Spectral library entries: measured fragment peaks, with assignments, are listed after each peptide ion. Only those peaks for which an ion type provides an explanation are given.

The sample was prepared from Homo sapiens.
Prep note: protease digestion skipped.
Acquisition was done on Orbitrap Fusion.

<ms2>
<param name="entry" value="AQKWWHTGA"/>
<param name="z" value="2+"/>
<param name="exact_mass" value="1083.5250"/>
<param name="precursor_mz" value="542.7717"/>
<masses>84.082 110.072 183.078 200.105 248.127 367.176 385.187 510.230 553.258 571.269 739.341 757.349 837.425 867.432 885.446 995.496 1084.545</masses>
<heights>2 3 2 2 1 2 3 1 1 2 2 4 2 1 5 1 100</heights>
<label>"K-NH3 immonium" "H immonium" "b2-NH3" "b2" "y3" "y4-H2O" "y4" "internal WWH" "y5-H2O" "y5" "y6-H2O" "y6" "b6" "y7-H2O" "y7" "b8" "parent"</label>
</ms2>
Conf.: 99%

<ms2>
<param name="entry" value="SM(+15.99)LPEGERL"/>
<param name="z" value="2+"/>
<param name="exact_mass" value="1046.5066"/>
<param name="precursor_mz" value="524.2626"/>
<masses>86.096 171.077 227.103 235.075 284.161 348.159 474.268 603.311 682.353 683.339 700.363 813.447 916.420 1047.520</masses>
<heights>2 2 1 18 2 10 4 3 1 3 64 24 1 100</heights>
<label>"L/I immonium" "b2-CH4SO" "internal PE" "b2" "b3-CH4SO" "b3" "y4" "y5" "y6-H2O" "y6-NH3" "y6" "y7" "b8" "parent"</label>
</ms2>
Conf.: 99%

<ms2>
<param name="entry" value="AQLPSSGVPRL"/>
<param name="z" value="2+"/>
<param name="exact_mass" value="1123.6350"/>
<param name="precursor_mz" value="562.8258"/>
<masses>86.097 183.078 185.094 200.105 271.179 313.190 329.148 368.233 385.260 428.218 541.351 628.384 715.417 740.401 794.458 812.471 925.555 1124.653</masses>
<heights>4 8 1 26 1 11 1 4 6 1 3 6 9 3 1 94 30 100</heights>
<label>"L/I immonium" "b2-NH3" "internal PS" "b2" "y5(2+)" "b3" "internal PSSG" "y3-NH3" "y3" "internal PSSGV" "y5" "y6" "y7" "b8" "y8-H2O" "y8" "y9" "parent"</label>
</ms2>
Conf.: 99%

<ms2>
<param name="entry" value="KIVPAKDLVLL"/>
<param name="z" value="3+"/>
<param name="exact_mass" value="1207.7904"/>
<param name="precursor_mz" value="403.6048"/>
<masses>86.096 101.107 132.102 141.102 169.097 185.165 197.128 200.140 201.124 213.160 214.192 224.176 225.159 229.119 242.186 244.130 245.186 268.165 297.192 313.260 323.245 324.229 328.187 341.255 357.214 376.737 396.263 412.220 428.253 438.308 456.282 509.345 525.304 530.351 624.372 637.439 734.458 752.467 865.547 936.625 949.600 964.619 1049.709 1077.704</masses>
<heights>98 3 73 3 3 6 2 3 8 3 3 6 3 4 5 4 25 2 8 14 16 7 4 81 4 3 3 9 2 4 5 8 20 3 100 5 4 9 28 26 2 65 74 75</heights>
<label>"L/I immonium" "a1" "y1" "internal PA-CO" "internal PA" "internal IV-CO" "internal VP" "internal AK" "internal DL-CO" "internal IV" "a2" "b2-H2O" "b2-NH3" "internal DL" "b2" "internal KD" "y2" "internal VPA" "internal PAK" "a3" "b3-H2O" "b3-NH3" "internal DLV" "b3" "internal KDL" "b7(2+)" "internal VPAK" "internal PAKD" "internal AKDL" "b4" "internal KDLV" "b5" "internal PAKDL" "b10-H2O(2+)" "internal PAKDLV" "b6" "b7-H2O" "b7" "b8" "a9" "y9-H2O" "b9" "a10" "b10"</label>
</ms2>
Conf.: 99%

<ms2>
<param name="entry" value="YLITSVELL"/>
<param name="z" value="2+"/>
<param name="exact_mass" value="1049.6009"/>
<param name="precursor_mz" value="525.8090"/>
<masses>84.044 86.097 102.055 114.092 132.102 136.076 187.108 197.129 215.139 229.119 243.134 245.187 249.161 277.156 356.218 374.230 390.240 473.275 491.288 516.809 560.310 578.321 643.370 659.380 661.378 677.386 774.464 778.434 788.420 806.431 901.506 919.516</masses>
<heights>3 100 5 3 45 16 2 2 6 3 4 18 20 19 2 6 4 2 7 5 5 2 3 9 2 5 5 2 19 64 19 60</heights>
<label>"E-H2O immonium" "L/I immonium" "E immonium" "y1-H2O" "y1" "Y immonium" "internal SV" "internal IT-H2O" "internal IT" "internal VE" "internal EL" "y2" "a2" "b2" "y3-H2O" "y3" "b3" "b4-H2O" "b4" "parent-H2O(2+)" "b5-H2O" "b5" "y6-H2O" "b6-H2O" "y6" "b6" "y7" "a7" "b7-H2O" "b7" "b8-H2O" "b8"</label>
</ms2>
Conf.: 99%